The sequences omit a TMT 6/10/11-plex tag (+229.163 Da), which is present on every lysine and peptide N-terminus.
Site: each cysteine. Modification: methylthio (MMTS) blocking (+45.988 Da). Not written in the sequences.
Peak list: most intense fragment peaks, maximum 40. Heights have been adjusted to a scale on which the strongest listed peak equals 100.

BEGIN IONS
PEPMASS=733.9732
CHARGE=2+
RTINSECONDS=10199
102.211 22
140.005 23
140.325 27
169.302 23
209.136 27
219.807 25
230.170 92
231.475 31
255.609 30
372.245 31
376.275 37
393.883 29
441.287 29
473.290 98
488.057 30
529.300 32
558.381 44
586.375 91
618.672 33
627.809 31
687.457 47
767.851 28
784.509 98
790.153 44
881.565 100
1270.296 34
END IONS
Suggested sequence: VSGIPPPTLK
How sure: firm
Not ruled out: none found
Modifications: only the fixed ones | Theoretical neutral mass: 1465.9274 Da | Precursor error: +3.0 ppm | Bond coverage: 5 of 9 | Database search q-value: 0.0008 | Taxon: Oryctolagus cuniculus | Measured neutral mass: 1465.932 Da | Residues the ladder does not order: V1-G3, P7-L9
Ions assigned:
230.170 intact tag
376.275 y(1)
441.287 y(6)(2+)
473.290 b(3)
558.381 a(4)
586.375 b(4)
687.457 y(4)
784.509 y(5)
881.565 y(6)

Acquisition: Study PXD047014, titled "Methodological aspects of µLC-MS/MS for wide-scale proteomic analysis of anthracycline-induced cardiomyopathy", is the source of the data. Taxon: Oryctolagus cuniculus. Sample conditions: strain: New Zealand White; material: left ventricular myocardium; tmt channels: daunorubicin-treated and saline control, 3 animals each. enzyme=trypsin. Spectra were recorded on Q Exactive using HCD fragmentation.